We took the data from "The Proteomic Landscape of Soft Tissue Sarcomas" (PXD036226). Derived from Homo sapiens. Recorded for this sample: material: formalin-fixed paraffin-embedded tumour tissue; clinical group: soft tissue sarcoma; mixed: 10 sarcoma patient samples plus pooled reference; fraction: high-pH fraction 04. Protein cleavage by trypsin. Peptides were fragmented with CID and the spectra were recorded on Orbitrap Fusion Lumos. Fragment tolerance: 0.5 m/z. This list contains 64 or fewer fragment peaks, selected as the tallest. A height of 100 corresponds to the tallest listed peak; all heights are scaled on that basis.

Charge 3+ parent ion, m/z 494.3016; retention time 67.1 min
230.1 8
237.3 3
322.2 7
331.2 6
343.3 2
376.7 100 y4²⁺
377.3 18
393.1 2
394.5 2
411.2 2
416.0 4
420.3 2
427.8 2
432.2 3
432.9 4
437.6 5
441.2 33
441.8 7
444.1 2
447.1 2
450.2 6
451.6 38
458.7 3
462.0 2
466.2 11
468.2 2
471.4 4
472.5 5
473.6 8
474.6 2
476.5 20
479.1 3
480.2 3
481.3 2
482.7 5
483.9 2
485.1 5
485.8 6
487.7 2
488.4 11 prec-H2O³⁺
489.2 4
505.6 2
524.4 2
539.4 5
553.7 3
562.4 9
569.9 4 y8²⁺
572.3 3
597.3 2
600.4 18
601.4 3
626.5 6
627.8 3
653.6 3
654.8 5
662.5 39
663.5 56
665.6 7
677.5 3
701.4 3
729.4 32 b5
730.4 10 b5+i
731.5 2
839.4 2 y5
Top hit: [TMT6plex]-LVEASTQFK[TMT6plex] [50%]; alternatively [TMT6plex]-LHFGNGHLK[TMT6plex] [5%]